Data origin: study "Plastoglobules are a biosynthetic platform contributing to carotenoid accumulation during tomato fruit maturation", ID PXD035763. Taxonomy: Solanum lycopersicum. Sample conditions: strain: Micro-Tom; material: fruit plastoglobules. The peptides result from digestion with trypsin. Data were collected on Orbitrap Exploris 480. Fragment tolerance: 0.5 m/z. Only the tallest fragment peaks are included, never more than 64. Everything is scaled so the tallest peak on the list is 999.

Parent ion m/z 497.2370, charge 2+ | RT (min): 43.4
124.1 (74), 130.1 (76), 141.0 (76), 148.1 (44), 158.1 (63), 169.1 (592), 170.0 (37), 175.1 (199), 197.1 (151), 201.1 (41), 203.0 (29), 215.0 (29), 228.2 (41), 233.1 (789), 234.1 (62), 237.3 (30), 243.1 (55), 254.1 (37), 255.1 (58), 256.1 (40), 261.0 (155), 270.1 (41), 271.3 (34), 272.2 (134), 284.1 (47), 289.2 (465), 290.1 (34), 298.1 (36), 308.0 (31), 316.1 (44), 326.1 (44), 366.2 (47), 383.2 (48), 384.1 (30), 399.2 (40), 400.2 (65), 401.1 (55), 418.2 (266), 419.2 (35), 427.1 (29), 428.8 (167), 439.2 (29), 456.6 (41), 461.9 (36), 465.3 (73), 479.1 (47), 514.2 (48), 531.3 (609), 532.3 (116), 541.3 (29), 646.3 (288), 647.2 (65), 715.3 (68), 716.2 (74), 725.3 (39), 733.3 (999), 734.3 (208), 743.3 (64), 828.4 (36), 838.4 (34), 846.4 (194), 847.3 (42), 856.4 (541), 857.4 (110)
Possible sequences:
  M[Oxidation]LSDIENR (secure, 99%)
Mods: oxidation on M1
Chemical formula: C39H68N12O16S
Mass error: -0.2 ppm
Share of listed intensity explained: 60%
Precursor neutral mass: 992.459 Da
Stretches of unproven order: none
Assignments: {"y1-17": 158.1, "y1": 175.1, "a2": 233.1, "b2-18": 243.1, "b2": 261.0, "y2-17": 272.2, "y2": 289.2, "y3-18": 400.2, "y3": 418.2, "y3 isotope": 419.2, "y4-17": 514.2, "y4": 531.3, "y4 isotope": 532.3, "y5": 646.3, "y5 isotope": 647.2, "y6-18": 715.3, "y6": 733.3, "y6 isotope": 734.3, "y7-18": 828.4, "y7": 846.4, "y7 isotope": 847.3}